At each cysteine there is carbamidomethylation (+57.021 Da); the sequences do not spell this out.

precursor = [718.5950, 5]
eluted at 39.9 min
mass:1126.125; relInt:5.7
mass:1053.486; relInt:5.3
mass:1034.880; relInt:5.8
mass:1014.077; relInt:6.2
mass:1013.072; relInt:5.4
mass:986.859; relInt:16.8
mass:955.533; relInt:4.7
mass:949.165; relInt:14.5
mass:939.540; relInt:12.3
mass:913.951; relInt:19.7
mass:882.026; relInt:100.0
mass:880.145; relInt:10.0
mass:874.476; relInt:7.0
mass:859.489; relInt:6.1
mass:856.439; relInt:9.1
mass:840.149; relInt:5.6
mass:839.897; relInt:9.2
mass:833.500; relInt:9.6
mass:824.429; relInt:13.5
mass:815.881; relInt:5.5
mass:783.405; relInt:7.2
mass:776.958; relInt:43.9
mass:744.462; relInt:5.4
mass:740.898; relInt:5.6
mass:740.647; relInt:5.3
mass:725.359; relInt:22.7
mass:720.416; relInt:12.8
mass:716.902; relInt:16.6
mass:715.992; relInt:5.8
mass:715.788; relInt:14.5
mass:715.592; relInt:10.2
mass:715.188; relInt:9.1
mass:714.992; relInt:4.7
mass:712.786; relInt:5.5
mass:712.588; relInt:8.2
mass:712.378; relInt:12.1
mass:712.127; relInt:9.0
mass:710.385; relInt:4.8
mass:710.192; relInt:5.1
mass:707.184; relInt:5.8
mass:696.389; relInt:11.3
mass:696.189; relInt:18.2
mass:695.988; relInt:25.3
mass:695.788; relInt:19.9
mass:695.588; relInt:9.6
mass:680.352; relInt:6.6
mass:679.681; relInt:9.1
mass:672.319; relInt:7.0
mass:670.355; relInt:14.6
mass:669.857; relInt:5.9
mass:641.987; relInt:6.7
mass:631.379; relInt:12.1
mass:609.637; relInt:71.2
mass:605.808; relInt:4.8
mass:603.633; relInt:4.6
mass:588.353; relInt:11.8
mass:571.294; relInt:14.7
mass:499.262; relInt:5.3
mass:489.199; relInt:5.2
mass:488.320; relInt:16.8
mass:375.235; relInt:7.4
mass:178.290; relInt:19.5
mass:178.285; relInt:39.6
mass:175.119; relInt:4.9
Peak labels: 175.119 -> y1 +R | 375.235 -> y3 +TV | 488.320 -> y4 +L | 631.379 -> y5 +E(+14.02) | 744.462 -> y6 +L | 859.489 -> y7 +D | 720.416 -> y12^2 | 776.958 -> y13^2 +L | 833.500 -> y14^2 +I | 882.026 -> y15^2 +P | 588.353 -> y15^3 | 939.540 -> y16^2 +D | 1013.072 -> y17^2 +F | 1126.125 -> y19^2 +PE | 955.533 -> y24^3 | 695.588 -> y29^5 | 499.262 -> b4 | 725.359 -> b6 +PE | 824.429 -> b7 +V | 605.808 -> b10^2 +KEE | 669.857 -> b11^2 +K | 856.439 -> b14^2 +PEF | 571.294 -> b14^3 | 913.951 -> b15^2 +D | 609.637 -> b15^3 | 641.987 -> b16^3 +P | 679.681 -> b17^3 +I | 949.165 -> b24^3 | 986.859 -> b25^3 +L | 714.992 -> parent-18^5 | 715.188 -> parent-17^5 | 489.199 -> internal PEFD | 695.788 -> y29^5 13C | 695.988 -> y29^5 13C2 | 696.189 -> y29^5 13C3
Top candidate: DVRQPEVKEEKPEFDPILLRPVDDLE(+14.02)LTVR
Conf.: 90%
Lower-ranked matches: -
PTMs: methylation on E26; Backbone bonds with an ion: 18 of 29; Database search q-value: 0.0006

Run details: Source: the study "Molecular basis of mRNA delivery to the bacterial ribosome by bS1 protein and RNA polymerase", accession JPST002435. Species sampled: Escherichia coli. Experimental condition: fraction: peptide SEC fraction 5. Enzyme used for proteolysis: trypsin. Run on Orbitrap Fusion Lumos, fragmented with HCD.